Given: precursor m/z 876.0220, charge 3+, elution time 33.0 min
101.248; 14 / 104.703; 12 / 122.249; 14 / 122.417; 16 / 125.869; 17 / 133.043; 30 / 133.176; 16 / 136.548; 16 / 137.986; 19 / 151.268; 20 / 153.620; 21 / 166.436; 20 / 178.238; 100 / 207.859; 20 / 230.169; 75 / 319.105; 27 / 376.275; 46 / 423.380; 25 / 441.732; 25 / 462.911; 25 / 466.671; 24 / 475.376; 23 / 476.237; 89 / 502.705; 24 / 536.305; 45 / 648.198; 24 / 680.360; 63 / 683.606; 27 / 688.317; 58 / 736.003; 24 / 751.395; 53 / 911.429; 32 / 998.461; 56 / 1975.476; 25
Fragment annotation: 376.275 = y1, 536.305 = y2, 680.360 = y4, 751.395 = y5, 911.429 = y6, 998.461 = y7, 476.237 = b2, 688.317 = b4, 319.105 = int SC[Carbamidomethyl]A, 133.043 = C(cam) immonium, 230.169 = tag ion
Assignment: [TMT6plex]-MDPDC[Carbamidomethyl]SC[Carbamidomethyl]ATGGSC[Carbamidomethyl]SC[Carbamidomethyl]AGSC[Carbamidomethyl]K[TMT6plex] (90%)
PTMs: a TMT 6/10/11-plex tag on the N-terminus, carbamidomethylation on C5, carbamidomethylation on C7, carbamidomethylation on C13, carbamidomethylation on C15, carbamidomethylation on C19 and a TMT 6/10/11-plex tag on K20 | Molecular formula: C93[13C]8H166N28[15N]2O39S6 | Calculated mass: 2625.0462 Da | Intensity explained: 51% | Bond coverage: 8 of 19 | Order not fixed by the main ion series: M1-D2, P3-D4, C5-C13, G17-S18

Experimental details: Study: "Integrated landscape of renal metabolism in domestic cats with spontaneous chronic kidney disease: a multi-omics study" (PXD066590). The sample analysed here came from Felis catus. Sample details: material: kidney cortex. enzyme=trypsin. What were the spectra measured on? Orbitrap Fusion Lumos.